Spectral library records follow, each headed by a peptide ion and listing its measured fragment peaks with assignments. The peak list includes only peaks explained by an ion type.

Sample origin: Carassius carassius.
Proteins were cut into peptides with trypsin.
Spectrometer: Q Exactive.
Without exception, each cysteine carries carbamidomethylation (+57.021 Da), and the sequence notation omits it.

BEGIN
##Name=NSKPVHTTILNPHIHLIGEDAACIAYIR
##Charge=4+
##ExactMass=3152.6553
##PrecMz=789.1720
mz	height	label
175.119	15	y1
251.151	5	int HI
288.202	3	y2
302.098	5	int GED
312.166	5	b3-H2O
398.211	3	y6^2+
424.223	14	b8-H2O^2+
435.237	4	int PVHT
451.266	21	y3
522.303	87	y4
563.979	7	b15^3+
635.387	63	y5
663.357	7	b6
763.412	15	b21^3+
764.403	7	b7
795.418	100	y6
866.453	49	y7
937.489	28	y8
987.049	6	b18^2+
1052.532	18	y9
1145.115	7	y20^2+
1205.658	8	b11
1238.569	36	y11
1351.656	10	y12
1689.915	14	b15
1803.001	22	b16
1949.000	25	y17
2217.166	92	b20
2289.217	18	y20
END
P(correct): 99%

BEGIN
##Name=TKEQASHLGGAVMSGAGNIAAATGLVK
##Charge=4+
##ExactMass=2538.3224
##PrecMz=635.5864
mz	height	label
172.071	3	int GN
246.184	4	y2
517.334	9	y5
540.774	17	b11^2+
588.374	16	y6
590.310	19	b12^2+
659.413	42	y7
690.347	5	b14-H2O^2+
730.446	100	y8
763.376	6	b16^2+
791.887	29	b17^2+
1310.654	19	b13
1397.690	12	b14
1454.702	30	b15
1696.805	60	b18
END
P(correct): 99%